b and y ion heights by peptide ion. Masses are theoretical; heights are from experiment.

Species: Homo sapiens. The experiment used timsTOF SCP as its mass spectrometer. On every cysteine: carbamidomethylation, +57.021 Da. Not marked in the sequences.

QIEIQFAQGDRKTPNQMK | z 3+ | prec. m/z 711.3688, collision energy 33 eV
242.150 <0.636> "b2"
278.153 <0.182> "y2"
309.157 <0.229> "y5^2"
371.193 <0.295> "b3"
406.212 <0.093> "y3"
484.277 <0.155> "b4"
501.779 <0.357> "y8^2"
587.803 <0.368> "y10^2"
617.308 <0.314> "y5"
643.828 <0.186> "b11^2"
651.833 <0.260> "y11^2"
687.351 <0.442> "y12^2"
718.355 <0.151> "y6"
759.404 <0.213> "b6"
760.886 <1.000> "y13^2"
824.915 <0.725> "y14^2"
830.441 <0.283> "b7"
846.450 <0.093> "y7"
863.947 <0.167> "b15^2"
881.457 <0.461> "y15^2"
945.978 <0.794> "y16^2"
1002.520 <0.271> "y17^2"
1002.551 <0.143> "y8"
1174.600 <0.287> "y10"

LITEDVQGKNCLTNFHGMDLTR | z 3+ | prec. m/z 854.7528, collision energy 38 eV
227.175 <0.952> "b2"
389.251 <0.964> "y3"
415.203 <0.845> "y7^2"
545.759 <0.774> "y9^2"
572.293 <0.512> "b5"
635.318 <0.369> "y5"
671.361 <0.643> "b6"
692.340 <0.798> "y6"
789.861 <0.845> "y13^2"
856.441 <1.000> "b8"
882.419 <0.286> "y15^2"
1053.496 <0.833> "y18^2"
1168.542 <0.512> "y20^2"

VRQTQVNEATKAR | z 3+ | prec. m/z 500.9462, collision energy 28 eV
246.156 <0.603> "y2"
307.174 <0.941> "b5^2"
356.709 <0.412> "b6^2"
374.251 <0.081> "y3"
384.235 <0.213> "b3"
413.730 <0.309> "b7^2"
475.299 <0.787> "y4"
478.251 <0.441> "b8^2"
485.283 <0.463> "b4"
546.336 <0.463> "y5"
613.342 <1.000> "b5"
663.860 <0.566> "b12^2"
675.378 <0.279> "y6"
712.410 <0.177> "b6"
789.421 <0.427> "y7"
826.453 <0.184> "b7"
888.490 <0.074> "y8"
955.496 <0.177> "b8"

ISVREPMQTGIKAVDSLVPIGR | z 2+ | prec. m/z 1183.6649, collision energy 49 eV
232.140 <0.173> "y2"
442.277 <0.577> "y4"
456.293 <0.750> "b4"
585.336 <1.000> "b5"
654.430 <0.192> "y6"
741.462 <0.231> "y7"

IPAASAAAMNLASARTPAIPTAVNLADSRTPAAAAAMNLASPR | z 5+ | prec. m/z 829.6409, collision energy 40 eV
272.172 <0.885> "y2"
353.218 <0.979> "b4"
394.708 <0.927> "y7^2"
430.241 <0.812> "y4"
501.263 <1.000> "y10^2"
543.325 <0.208> "y5"
657.368 <0.656> "y6"
671.351 <0.542> "y14^2"
784.402 <0.458> "b9"
788.408 <0.531> "y7"
792.917 <0.792> "y16^2"
850.431 <0.406> "y17^2"
859.445 <0.219> "y8"
885.949 <0.354> "y18^2"
889.983 <0.677> "b19^2"
989.033 <0.417> "b21^2"
999.513 <0.385> "y20^2"
1072.557 <0.312> "y11"
1082.566 <0.427> "b12"